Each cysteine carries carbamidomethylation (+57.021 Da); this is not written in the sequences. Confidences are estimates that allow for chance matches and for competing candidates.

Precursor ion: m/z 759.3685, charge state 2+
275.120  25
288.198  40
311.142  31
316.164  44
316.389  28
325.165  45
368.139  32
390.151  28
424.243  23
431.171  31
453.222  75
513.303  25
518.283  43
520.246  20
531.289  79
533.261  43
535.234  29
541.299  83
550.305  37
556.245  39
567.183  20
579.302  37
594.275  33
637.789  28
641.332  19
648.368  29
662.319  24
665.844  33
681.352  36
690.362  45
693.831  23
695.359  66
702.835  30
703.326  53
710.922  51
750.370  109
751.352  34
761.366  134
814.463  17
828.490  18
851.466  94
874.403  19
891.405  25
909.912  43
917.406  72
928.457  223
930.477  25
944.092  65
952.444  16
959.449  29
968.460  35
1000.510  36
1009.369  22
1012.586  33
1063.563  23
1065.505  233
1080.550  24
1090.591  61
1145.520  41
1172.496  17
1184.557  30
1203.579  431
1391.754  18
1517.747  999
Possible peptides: {"IW(ox)HHSFYNELR": 0.65}
Neutral mass: 1516.722 Da
Marked peaks: {"288.198": "y2", "316.164": "b2", "453.222": "b3", "531.289": "y4", "533.261": "y8^2", "693.831": "y10-18^2", "702.835": "y10^2", "750.370": "precursor-18^2", "928.457": "y7", "1065.505": "y8", "1184.557": "y9-18"}

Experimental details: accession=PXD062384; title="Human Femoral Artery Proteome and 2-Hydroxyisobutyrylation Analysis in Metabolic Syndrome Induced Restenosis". Biological source: Homo sapiens. The digest was prepared with trypsin. Measured on timsTOF Pro. Multiply charged fragments may be listed at their singly charged m/z, since the data were charge-deconvoluted.